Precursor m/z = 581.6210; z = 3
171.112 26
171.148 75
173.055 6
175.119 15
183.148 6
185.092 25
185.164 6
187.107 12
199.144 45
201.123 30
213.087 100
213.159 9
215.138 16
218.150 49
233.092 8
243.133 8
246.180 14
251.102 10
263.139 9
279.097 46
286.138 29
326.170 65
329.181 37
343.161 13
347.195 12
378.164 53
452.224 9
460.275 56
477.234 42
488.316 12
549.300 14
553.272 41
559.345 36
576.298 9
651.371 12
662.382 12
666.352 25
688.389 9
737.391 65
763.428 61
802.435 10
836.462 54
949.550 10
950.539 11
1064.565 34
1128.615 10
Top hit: VVYDVYDSNEVLEAK [0.99]
Chemical formula: C78H119N17O28; Calculated mass: 1741.8410 Da; Mass error: +0.1 ppm; Explained intensity: 38%; Backbone bonds with an ion: 9 of 14; Organism: Pseudomonas aeruginosa; Residues whose order the peaks leave open: Y3-D4, Y6-S8, A14-K15
Ion assignments:
171.148 → a2+
460.275 → y4+
378.164 → internal VYD
218.150 → y2+
199.144 → b2+
477.234 → b4+
329.181 → y3-H2O+
559.345 → y5+
201.123 → y2-NH3+
343.161 → internal NEV
347.195 → y3+
802.435 → y7+
688.389 → y6+
576.298 → b5+

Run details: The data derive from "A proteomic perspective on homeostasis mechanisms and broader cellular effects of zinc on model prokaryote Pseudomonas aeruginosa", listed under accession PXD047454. Sample species: Pseudomonas aeruginosa PAO1. The sample: material: cells; medium: M9 minimal medium; time: 16 h (mid-log phase). For digestion, trypsin was used. Note that the instrument was Q Exactive.